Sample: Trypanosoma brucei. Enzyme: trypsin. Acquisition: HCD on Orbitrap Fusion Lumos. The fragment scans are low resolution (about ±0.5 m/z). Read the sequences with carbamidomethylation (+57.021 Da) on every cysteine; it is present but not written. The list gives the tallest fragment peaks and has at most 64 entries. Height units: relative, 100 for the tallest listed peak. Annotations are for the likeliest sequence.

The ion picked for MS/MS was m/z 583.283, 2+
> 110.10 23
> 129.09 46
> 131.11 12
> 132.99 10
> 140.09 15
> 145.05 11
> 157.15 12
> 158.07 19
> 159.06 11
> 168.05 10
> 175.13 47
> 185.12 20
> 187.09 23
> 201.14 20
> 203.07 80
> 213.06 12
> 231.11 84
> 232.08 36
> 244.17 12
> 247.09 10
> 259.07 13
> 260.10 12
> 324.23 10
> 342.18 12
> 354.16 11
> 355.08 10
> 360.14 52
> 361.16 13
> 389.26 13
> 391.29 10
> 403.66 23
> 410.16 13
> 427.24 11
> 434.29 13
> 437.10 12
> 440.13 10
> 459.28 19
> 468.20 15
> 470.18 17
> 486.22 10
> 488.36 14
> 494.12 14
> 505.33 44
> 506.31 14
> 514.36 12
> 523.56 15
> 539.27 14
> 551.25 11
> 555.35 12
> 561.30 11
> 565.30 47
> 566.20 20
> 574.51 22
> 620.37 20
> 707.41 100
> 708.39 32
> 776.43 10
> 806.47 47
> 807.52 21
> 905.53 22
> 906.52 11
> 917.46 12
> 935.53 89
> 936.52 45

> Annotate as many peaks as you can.
175.13 -> y1 +R | 434.29 -> y3 +MK | 505.33 -> y4 +A | 620.37 -> y5 +D | 707.41 -> y6 +S | 806.47 -> y7 +V | 935.53 -> y8 +E | 231.11 -> b2 +TE | 360.14 -> b3 +E | 459.28 -> b4 +V | 157.15 -> y1-H2O | 488.36 -> y4-NH3 | 917.46 -> y8-H2O | 213.06 -> b2-H2O | 342.18 -> b3-H2O | 203.07 -> a2 | 574.51 -> p-H2O++ | 361.16 -> b3 iso1 | 506.31 -> y4 iso1 | 708.39 -> y6 iso1 | 807.52 -> y7 iso1 | 936.52 -> y8 iso1

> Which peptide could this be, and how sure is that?
TEEVSDAMKR (near certain)

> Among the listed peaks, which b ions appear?
b2, b3 and b4.

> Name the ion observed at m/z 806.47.
Identity of m/z 806.47: y7 - the last 7 residues (VSDAMKR), charge 1+.

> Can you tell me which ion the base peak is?
That peak, m/z 707.41, is y6: the last 6 residues (SDAMKR), charge 1+.

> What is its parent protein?
NAD-dependent epimerase/dehydratase domain-containing protein (Tb04.2L9.850, Q581S7), residues 320 to 329.